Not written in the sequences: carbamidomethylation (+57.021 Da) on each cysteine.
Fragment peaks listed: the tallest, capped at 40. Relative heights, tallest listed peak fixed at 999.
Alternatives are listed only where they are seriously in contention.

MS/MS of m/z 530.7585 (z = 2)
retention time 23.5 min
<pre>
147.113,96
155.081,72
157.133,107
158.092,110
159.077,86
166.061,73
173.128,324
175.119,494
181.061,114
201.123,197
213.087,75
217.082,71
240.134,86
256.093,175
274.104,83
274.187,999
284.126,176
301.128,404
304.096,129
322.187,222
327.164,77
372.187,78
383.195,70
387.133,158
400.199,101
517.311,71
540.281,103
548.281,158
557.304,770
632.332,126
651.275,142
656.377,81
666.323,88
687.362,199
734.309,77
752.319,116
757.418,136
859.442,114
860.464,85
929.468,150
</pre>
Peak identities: 175.119 -> y(1); 274.187 -> y(2); 557.304 -> y(5); 656.377 -> y(6); 757.418 -> y(7); 929.468 -> y(9); 304.096 -> b(3); 158.092 -> y(1)-17; 372.187 -> y(3)-17; 540.281 -> y(5)-17; 387.133 -> b(4)-18; 173.128 -> int TV-28; 201.123 -> int TV; 217.082 -> int DT; 256.093 -> int GDT-18; 274.104 -> int GDT; 284.126 -> int PAD; 383.195 -> int VPAD
Candidate sequences:
  MGDTVPADVR: secure, 99%
Modified residues: none; Error: +0.5 ppm; Intensity explained: 62%; Cleavages seen: 6 of 9; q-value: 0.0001; Order not fixed by the main ion series: G2-D3, P6-D8

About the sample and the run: Source organism: Madurella mycetomatis. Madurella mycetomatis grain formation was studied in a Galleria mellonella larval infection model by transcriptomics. Sample details: strain: MM55; material: mycelia; treatment: iron limitation; time: 7 days; medium: iron-deplete yeast nitrogen base with glucose and glutamine, pH 6.5; extract: SDS lysate, FASP tryptic digest. Protease: trypsin. These are HCD spectra acquired on Q Exactive.